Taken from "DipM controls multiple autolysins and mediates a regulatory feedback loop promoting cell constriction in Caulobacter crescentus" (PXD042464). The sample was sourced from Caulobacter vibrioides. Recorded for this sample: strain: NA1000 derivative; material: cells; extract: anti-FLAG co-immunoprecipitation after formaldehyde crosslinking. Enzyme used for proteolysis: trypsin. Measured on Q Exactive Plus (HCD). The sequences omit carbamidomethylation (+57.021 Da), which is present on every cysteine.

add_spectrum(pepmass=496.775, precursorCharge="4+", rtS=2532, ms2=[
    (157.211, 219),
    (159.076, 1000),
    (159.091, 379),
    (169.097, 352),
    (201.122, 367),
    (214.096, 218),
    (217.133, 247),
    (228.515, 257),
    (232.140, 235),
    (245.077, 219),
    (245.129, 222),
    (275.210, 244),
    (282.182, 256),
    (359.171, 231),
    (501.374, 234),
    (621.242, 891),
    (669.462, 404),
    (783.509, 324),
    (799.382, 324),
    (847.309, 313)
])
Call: SADESKPELPFNPALLKK (high, 90%)
Formula: C90H146N22O28
Intensity explained: 39%
Protein: DNA-directed RNA polymerase subunit alpha (rpoA, B8H4F8)
Measured neutral mass: 1983.071 Da
Order not shown by the fragments: S1-A2, D3-F11, P13-A14
Peak annotations: y2 (275.210), y4 (501.374), y6 (669.462), y7 (783.509), b2 (159.076), int PAL (282.182), int PFN (359.171)